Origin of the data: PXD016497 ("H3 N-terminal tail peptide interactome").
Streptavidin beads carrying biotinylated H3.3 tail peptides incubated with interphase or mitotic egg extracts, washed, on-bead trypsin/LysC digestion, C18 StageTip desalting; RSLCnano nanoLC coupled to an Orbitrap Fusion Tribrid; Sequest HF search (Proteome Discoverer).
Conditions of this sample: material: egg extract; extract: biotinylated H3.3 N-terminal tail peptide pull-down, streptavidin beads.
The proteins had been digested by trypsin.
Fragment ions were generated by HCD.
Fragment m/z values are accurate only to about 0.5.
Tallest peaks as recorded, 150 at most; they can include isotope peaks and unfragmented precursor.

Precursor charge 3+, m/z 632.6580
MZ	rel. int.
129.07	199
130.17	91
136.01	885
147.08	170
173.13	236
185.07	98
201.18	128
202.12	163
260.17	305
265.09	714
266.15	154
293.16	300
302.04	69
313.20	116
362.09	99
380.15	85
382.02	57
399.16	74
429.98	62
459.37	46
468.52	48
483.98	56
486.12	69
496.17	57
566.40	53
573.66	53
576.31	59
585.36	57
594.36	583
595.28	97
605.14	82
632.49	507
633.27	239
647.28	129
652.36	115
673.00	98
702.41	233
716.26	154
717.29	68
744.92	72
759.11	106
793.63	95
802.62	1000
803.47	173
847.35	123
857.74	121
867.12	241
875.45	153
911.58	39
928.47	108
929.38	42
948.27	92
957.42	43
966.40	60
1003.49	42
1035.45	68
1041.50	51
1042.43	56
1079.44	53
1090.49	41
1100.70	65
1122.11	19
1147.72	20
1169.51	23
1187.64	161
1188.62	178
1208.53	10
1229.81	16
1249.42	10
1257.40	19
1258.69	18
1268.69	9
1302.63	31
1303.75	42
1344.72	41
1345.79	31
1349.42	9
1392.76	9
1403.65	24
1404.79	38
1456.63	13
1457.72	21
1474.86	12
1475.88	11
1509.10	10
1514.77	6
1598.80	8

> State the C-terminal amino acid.
Lysine, symbol K.

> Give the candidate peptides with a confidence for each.
YESLTDPSKLDSGKDLK
Estimated confidence: very high

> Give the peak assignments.
* 802.62 = y15(2+)
* 136.01 = imm(Y)
* 265.09 = a2
* 594.36 = y11(2+)
* 260.17 = y2
* 293.16 = b2
* 867.12 = y16(2+)
* 702.41 = y13(2+)
* 129.07 = y1-H2O
* 147.08 = y1
* 1187.64 = y11
* 875.45 = y8 or b16(2+)
* 647.28 = y6
* 759.11 = y14(2+)
* 362.09 = b3-H2O
* 793.63 = y15-H2O(2+)
* 380.15 = b3
* 576.31 = b5-H2O
* 585.36 = y11-H2O(2+)
* 1090.49 = y10
* 1302.63 = y12
* 1403.65 = y13

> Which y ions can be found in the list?
y1, y2, y6, y10, y11, y12, y13, y14, y15 and y16.

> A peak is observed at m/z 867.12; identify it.
The signal at m/z 867.12 corresponds to y16(2+), namely the last 16 residues (ESLTDPSKLDSGKDLK), charge 2+.

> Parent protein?
Heat shock cognate protein HSP 90-beta (hsp90ab1, Q6AZV1), residues 56 to 72; number of other genes with the same peptide: 4.